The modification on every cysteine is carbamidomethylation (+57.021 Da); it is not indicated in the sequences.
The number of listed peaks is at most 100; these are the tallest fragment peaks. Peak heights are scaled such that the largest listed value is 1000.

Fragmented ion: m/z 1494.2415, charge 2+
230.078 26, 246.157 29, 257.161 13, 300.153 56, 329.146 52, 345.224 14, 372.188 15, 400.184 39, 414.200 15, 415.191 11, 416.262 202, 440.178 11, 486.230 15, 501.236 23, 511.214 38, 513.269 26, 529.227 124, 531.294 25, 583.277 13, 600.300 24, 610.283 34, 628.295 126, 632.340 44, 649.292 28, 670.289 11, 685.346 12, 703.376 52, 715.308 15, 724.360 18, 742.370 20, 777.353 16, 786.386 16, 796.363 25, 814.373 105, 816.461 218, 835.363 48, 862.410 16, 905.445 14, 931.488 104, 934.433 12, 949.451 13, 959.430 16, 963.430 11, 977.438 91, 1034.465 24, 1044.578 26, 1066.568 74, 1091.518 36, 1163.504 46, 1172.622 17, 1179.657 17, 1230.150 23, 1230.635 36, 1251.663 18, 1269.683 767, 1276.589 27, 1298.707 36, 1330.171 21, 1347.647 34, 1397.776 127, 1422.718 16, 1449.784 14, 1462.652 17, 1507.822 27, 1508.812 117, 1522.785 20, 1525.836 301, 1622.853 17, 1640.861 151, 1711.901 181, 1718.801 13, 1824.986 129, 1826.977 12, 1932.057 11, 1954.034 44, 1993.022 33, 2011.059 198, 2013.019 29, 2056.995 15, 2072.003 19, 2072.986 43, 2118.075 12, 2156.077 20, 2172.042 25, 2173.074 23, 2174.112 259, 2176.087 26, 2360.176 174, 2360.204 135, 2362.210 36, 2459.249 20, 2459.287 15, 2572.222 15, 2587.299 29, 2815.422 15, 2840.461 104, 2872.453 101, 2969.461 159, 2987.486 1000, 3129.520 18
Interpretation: DGGVAEVWYGELADQKPQIDLATDAVAR, very high
PTMs: none
Theoretical neutral mass: 2986.4672 Da
Error: +0.4 ppm
Explained intensity: 79%
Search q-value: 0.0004
Protein match: Ferric nitrobindin-like protein (SRIMR7_16630, A0ABY3Z210)
Protein positions: 93-120
Species: Streptomyces rimosus
Fragment assignments: 246.157 = y2 | 345.224 = y3 | 416.262 = y4 | 531.294 = y5 | 632.340 = y6 | 703.376 = y7 | 816.461 = y8 | 931.488 = y9 | 1044.578 = y10 | 1172.622 = y11 | 1269.683 = y12 | 1397.776 = y13 | 1525.836 = y14 | 1640.861 = y15 | 1711.901 = y16 | 1824.986 = y17 | 1954.034 = y18 | 2011.059 = y19 | 2174.112 = y20 | 2360.176 = y21 | 2459.249 = y22 | 1330.171 = y24(2+) | 2815.422 = y26 | 2872.453 = y27 | 230.078 = b3 | 329.146 = b4 | 400.184 = b5 | 529.227 = b6 | 628.295 = b7 | 814.373 = b8 | 977.438 = b9 | 1034.465 = b10 | 1163.504 = b11 | 1276.589 = b12 | 1462.652 = b14 | 1718.801 = b16 | 2056.995 = b19 | 2172.042 = b20 | 2572.222 = b24 | 1251.663 = y12-H2O | 1507.822 = y14-H2O | 1508.812 = y14-NH3 | 1622.853 = y15-H2O | 1993.022 = y19-H2O | 511.214 = b6-H2O | 610.283 = b7-H2O | 796.363 = b8-H2O | 959.430 = b9-H2O | 372.188 = a5 | 600.300 = a7 | 2987.486 = p | 257.161 = internal QK

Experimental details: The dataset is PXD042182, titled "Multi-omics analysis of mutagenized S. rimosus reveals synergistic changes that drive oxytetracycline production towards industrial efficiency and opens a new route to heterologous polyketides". Source organism: Streptomyces rimosus subsp. rimosus. The sample: material: cells. The proteins underwent trypsin digestion. Instrument for these spectra: Q Exactive HF. Note that fragments of known charge are reported as if singly charged.